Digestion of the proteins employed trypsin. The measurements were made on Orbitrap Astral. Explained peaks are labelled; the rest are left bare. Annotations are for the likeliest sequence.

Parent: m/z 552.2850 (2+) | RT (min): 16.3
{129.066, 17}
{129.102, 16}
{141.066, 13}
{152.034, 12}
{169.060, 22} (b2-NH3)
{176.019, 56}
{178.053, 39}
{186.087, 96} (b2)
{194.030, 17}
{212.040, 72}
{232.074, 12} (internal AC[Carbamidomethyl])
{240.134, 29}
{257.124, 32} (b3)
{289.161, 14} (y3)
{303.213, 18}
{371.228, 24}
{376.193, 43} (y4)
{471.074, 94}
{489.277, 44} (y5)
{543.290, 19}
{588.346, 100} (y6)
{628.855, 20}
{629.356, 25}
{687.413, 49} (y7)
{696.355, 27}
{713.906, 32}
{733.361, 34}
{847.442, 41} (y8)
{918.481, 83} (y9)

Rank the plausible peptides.
  GQAC[Carbamidomethyl]VVLSGGR, probability 99%

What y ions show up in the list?
y3, y4, y5, y6, y7, y8 and y9.

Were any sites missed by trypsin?
There are none.